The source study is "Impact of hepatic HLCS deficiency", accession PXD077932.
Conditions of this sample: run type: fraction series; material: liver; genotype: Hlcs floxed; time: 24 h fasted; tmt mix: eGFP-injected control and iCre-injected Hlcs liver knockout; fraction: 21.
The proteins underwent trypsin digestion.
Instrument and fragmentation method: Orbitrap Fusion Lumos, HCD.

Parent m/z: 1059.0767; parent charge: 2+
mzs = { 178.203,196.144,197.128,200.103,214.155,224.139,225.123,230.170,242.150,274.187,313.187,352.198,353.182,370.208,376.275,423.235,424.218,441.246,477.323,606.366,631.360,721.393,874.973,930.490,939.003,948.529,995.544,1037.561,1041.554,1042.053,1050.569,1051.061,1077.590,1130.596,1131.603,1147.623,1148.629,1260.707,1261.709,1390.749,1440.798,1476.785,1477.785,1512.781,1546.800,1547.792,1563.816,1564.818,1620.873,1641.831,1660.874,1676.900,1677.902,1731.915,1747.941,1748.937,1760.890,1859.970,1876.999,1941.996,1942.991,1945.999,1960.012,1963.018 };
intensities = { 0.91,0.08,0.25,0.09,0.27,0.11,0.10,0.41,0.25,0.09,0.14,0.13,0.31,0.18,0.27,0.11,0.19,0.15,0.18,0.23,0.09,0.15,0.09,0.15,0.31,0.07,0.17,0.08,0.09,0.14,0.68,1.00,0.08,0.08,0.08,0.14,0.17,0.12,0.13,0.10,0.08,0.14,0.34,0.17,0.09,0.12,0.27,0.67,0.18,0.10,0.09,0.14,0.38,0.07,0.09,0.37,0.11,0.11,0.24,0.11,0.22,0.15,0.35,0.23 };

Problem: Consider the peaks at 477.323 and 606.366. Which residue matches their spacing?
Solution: The distance between the peaks is 129.043, which fits the residue mass of glutamate (E), 129.043.

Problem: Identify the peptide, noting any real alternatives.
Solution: QLQALSSELAQARDETK(tmt)
Confidence in the match: firm

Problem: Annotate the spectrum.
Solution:
a2+: 214.155
b2-H2O+: 224.139
b2-NH3+: 225.123
cleaved tag: 230.170
b2+: 242.150
internal LQA: 313.187
b3-H2O+: 352.198
b3-NH3+: 353.182
b3+: 370.208
y1+: 376.275
b4-H2O+: 423.235
b4-NH3+: 424.218
b4+: 441.246
y2+: 477.323
y3+: 606.366
y4+: 721.393
y6+: 948.529
b10+: 1041.554
parent-NH3++: 1050.569
parent-NH3++ iso1: 1051.061
y8-NH3+: 1130.596
y8-NH3+ iso1: 1131.603
y8+: 1147.623
y8+ iso1: 1148.629
y9+: 1260.707
y9+ iso1: 1261.709
y11+: 1476.785
y12-NH3+: 1546.800
y12-NH3+ iso1: 1547.792
y12+: 1563.816
y13+: 1676.900
y14+: 1747.941